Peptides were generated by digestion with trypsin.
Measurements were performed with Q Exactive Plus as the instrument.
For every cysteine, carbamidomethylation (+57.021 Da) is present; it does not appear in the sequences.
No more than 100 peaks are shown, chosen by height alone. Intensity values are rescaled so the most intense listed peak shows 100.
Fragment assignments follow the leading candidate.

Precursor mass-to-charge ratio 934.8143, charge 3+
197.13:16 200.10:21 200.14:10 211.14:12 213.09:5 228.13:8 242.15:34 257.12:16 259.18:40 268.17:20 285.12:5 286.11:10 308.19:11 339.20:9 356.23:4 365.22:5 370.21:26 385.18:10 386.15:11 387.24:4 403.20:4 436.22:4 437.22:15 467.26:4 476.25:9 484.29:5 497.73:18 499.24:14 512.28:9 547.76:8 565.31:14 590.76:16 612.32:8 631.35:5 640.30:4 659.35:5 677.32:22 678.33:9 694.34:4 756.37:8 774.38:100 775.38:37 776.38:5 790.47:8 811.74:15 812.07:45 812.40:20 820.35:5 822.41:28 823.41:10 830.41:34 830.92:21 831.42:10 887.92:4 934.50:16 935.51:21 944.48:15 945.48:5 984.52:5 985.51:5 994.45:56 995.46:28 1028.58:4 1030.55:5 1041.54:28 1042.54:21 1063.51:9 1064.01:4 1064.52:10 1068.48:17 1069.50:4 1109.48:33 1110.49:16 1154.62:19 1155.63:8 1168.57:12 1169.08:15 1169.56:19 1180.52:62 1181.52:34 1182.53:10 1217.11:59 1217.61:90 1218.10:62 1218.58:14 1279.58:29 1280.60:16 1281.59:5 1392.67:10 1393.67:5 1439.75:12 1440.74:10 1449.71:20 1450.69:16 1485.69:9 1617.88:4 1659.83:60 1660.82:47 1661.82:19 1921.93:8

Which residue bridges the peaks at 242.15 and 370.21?
The spacing comes out at 128.06. That corresponds to glutamine (Q), residue mass 128.06.

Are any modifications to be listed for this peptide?
No modifications to list.

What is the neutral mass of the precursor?
Applying (m/z − 1.00728) × 3 yields 2801.421 Da.

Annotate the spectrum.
[(437.22, "y3 +FDR"), (565.31, "y4 +K"), (694.34, "y5 +E"), (822.41, "y6 +Q"), (994.45, "y8 +GD"), (497.73, "y8++"), (1109.48, "y9 +D"), (1180.52, "y10 +A"), (590.76, "y10++"), (1279.58, "y11 +V"), (640.30, "y11++"), (1392.67, "y12 +L"), (1449.71, "y13 +G"), (1659.83, "y15 +PL"), (830.41, "y15++"), (887.92, "y16++ +D"), (1921.93, "y17 +F"), (1063.51, "y19++ +GF"), (1168.57, "y21++ +PL"), (1217.11, "y22++ +P"), (242.15, "b3 +LGA"), (370.21, "b4 +Q"), (467.26, "b5 +P"), (677.32, "y5-NH3"), (403.20, "y6-NH3++"), (200.10, "int(AQ)"), (211.14, "int(PL)"), (213.09, "int(DP)"), (257.12, "int(GAQ)"), (268.17, "int(PLG)"), (308.19, "int(PPL)"), (365.22, "int(PPLG)"), (512.28, "int(PPLGF)"), (659.35, "int(PPLGFF)"), (678.33, "y5-NH3 isotope"), (823.41, "y6 isotope"), (830.92, "y15++ isotope"), (995.46, "y8 isotope"), (1064.01, "y19++ isotope"), (1064.52, "y19++ 2nd isotope"), (1110.49, "y9 isotope"), (1169.08, "y21++ isotope"), (1181.52, "y10 isotope"), (1182.53, "y10 2nd isotope"), (1217.61, "y22++ isotope"), (1218.10, "y22++ 2nd isotope"), (1393.67, "y12 isotope"), (1660.82, "y15 isotope"), (1661.82, "y15 2nd isotope")]

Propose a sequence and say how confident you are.
LGAQPPLGFFDPLGLVADGDQEKFDR [highly likely, 90%]

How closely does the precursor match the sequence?
The m/z calculates to 934.8081, so the error is +6.6 ppm.

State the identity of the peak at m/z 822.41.
m/z 822.41 is assigned as y6, that is, the last 6 residues (QEKFDR), charge 1+.

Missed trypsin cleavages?
After K23; 1 in total.